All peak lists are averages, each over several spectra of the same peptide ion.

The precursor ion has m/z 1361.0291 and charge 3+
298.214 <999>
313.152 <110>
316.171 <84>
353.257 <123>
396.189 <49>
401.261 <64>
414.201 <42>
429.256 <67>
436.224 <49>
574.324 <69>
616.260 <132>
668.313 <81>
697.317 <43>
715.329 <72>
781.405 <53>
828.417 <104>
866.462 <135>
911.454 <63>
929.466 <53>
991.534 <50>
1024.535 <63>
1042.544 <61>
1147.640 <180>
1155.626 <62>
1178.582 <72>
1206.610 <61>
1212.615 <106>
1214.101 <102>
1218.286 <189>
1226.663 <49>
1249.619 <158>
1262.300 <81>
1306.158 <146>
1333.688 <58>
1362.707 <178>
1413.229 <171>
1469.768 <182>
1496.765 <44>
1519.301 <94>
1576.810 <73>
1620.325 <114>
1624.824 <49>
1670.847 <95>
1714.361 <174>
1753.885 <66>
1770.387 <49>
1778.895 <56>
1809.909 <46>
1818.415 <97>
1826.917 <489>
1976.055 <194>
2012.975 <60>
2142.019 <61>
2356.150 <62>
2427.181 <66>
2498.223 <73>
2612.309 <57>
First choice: IALMPQSTSDVLTLLAATLEMQEQYADRPIITMSMAK, firm
Modifications: none | Chemical formula: C177H298N44O57S4 | Calculated monoisotopic mass: 4080.0655 Da | Cleavages seen: 25 of 36 | Protein: 3-dehydroquinate dehydratase (aroD, P05194) | Species: Escherichia coli | Order not shown by the fragments: I1-L3, P5-Q6, T18-L19, M21-Q22, A26-D27, P29-I30, T32-M33, S34-K37
Peak identities: {"298.214": "b3", "1826.917": "y33²⁺", "1469.768": "y26²⁺", "1147.640": "y10", "1362.707": "y24²⁺", "1714.361": "y31²⁺", "1413.229": "y25²⁺", "1249.619": "y22²⁺", "1306.158": "y23²⁺", "616.260": "int PQSTSD", "1620.325": "y29²⁺", "313.152": "int PQS", "1214.101": "y21²⁺", "1818.415": "y33-NH3²⁺", "1670.847": "y30²⁺", "1519.301": "y27²⁺", "316.171": "int ALM", "668.313": "y6", "1576.810": "y28²⁺", "2498.223": "y22", "1178.582": "y20²⁺", "574.324": "y10²⁺", "429.256": "b4", "1753.885": "y15", "2427.181": "y21", "401.261": "a4", "2356.150": "y20", "2142.019": "y18", "2012.975": "y17", "1333.688": "y12", "781.405": "y7", "929.466": "b9", "991.534": "y9", "1624.824": "y14", "436.224": "y4", "1496.765": "y13", "414.201": "int PQST"}

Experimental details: Sample species: Escherichia coli. Fragmentation type: HCD.